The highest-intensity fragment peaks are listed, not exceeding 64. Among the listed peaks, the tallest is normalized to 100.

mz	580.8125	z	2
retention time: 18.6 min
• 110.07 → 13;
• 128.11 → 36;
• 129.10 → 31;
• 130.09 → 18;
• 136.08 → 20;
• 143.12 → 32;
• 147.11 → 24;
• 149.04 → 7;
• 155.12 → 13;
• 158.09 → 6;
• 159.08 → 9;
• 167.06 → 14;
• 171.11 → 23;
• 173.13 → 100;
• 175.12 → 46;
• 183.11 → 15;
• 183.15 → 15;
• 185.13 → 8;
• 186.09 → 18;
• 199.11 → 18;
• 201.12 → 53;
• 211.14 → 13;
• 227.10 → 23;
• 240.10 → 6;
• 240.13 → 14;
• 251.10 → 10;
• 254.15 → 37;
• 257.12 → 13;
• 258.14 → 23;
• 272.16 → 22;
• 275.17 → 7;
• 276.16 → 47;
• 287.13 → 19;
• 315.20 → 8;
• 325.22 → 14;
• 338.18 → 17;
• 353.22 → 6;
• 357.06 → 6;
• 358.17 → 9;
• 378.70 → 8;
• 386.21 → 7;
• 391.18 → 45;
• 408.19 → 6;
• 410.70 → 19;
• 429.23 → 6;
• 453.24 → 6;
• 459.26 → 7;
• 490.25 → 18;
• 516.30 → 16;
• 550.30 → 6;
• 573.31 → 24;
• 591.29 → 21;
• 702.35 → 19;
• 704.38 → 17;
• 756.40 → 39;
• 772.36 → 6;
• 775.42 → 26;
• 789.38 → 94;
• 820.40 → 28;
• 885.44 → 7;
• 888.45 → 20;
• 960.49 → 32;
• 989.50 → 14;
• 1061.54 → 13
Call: VTGQALTVN(+0.98)EK (firm)
Modifications: deamidation on N9
Monoisotopic mass: 1159.6085 Da
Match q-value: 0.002
Neutral mass: 1159.610 Da
Assigned peaks:
• 110.07 → 13 <none>;
• 128.11 → 36 <none>;
• 129.10 → 31 <y1-H2O>;
• 130.09 → 18 <y1-NH3>;
• 136.08 → 20 <none>;
• 143.12 → 32 <none>;
• 147.11 → 24 <y1>;
• 149.04 → 7 <none>;
• 155.12 → 13 <none>;
• 158.09 → 6 <none>;
• 159.08 → 9 <none>;
• 167.06 → 14 <none>;
• 171.11 → 23 <none>;
• 173.13 → 100 <a2>;
• 175.12 → 46 <none>;
• 183.11 → 15 <b2-H2O>;
• 183.15 → 15 <none>;
• 185.13 → 8 <none>;
• 186.09 → 18 <none>;
• 199.11 → 18 <none>;
• 201.12 → 53 <b2>;
• 211.14 → 13 <none>;
• 227.10 → 23 <none>;
• 240.10 → 6 <none>;
• 240.13 → 14 <b3-H2O>;
• 251.10 → 10 <none>;
• 254.15 → 37 <none>;
• 257.12 → 13 <internal GQA>;
• 258.14 → 23 <b3>;
• 272.16 → 22 <none>;
• 275.17 → 7 <none>;
• 276.16 → 47 <y2>;
• 287.13 → 19 <internal TGQ>;
• 315.20 → 8 <none>;
• 325.22 → 14 <none>;
• 338.18 → 17 <none>;
• 353.22 → 6 <none>;
• 357.06 → 6 <none>;
• 358.17 → 9 <internal TGQA>;
• 378.70 → 8 <none>;
• 386.21 → 7 <none>;
• 391.18 → 45 <y3>;
• 408.19 → 6 <none>;
• 410.70 → 19 <none>;
• 429.23 → 6 <internal LTVN(+0.98)>;
• 453.24 → 6 <none>;
• 459.26 → 7 <none>;
• 490.25 → 18 <y4>;
• 516.30 → 16 <none>;
• 550.30 → 6 <none>;
• 573.31 → 24 <none>;
• 591.29 → 21 <y5>;
• 702.35 → 19 <none>;
• 704.38 → 17 <y6>;
• 756.40 → 39 <none>;
• 772.36 → 6 <none>;
• 775.42 → 26 <y7>;
• 789.38 → 94 <none>;
• 820.40 → 28 <none>;
• 885.44 → 7 <none>;
• 888.45 → 20 <none>;
• 960.49 → 32 <y9>;
• 989.50 → 14 <none>;
• 1061.54 → 13 <y10>

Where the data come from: Protein cleavage by trypsin. Instrument = Q Exactive; fragmentation = HCD.